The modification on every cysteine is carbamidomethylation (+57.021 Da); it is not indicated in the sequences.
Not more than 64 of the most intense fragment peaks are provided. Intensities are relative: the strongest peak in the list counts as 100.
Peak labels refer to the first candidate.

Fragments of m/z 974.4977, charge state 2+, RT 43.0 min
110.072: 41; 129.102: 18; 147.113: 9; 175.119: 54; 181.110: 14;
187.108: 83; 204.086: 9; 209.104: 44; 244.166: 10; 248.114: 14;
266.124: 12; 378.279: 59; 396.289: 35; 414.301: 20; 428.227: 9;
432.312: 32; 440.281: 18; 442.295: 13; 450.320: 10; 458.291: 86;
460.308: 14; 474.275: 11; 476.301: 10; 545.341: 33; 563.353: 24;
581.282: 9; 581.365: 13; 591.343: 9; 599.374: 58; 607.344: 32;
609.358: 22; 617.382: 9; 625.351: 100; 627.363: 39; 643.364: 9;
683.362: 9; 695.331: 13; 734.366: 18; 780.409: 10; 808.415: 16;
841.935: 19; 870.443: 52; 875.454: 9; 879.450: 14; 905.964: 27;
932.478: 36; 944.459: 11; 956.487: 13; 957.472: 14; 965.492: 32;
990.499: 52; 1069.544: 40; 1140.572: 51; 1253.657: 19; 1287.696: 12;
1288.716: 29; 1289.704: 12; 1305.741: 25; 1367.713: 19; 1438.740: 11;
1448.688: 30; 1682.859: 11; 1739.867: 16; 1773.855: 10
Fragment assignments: immonium H = 110.07, y1 = 175.12, a2 = 181.11, b2 = 209.10, b3-H2O = 248.11, b3 = 266.12, y4 = 474.28, b6 = 581.28, b7 = 695.33, b8 = 808.42, y16(2+) = 841.94, y17(2+) = 870.44, y8 = 875.45, b9 = 879.45, y18(2+) = 905.96, y9 = 932.48, prec-H2O(2+) = 965.49, y10 = 1069.54, y11 = 1140.57, y12 = 1253.66, y13 = 1367.71, y14 = 1438.74, y16 = 1682.86, y17 = 1739.87, b18 = 1773.86
Possible peptides:
#1 HAGPFANIAHGNSSIIADR (very high)
Molecular formula: C84H130N28O26
Protein: C-1-tetrahydrofolate synthase, cytoplasmic (MTHFD1, P11586)
Protein positions: 635-653
Organism: Homo sapiens
Order not shown by the fragments: P4-F5, N12-I15, I16-D18

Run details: This sample is of Homo sapiens origin. Sample conditions: material: liver tissue; method: LC-MS/MS, Q Exactive HF. Fragmented using HCD.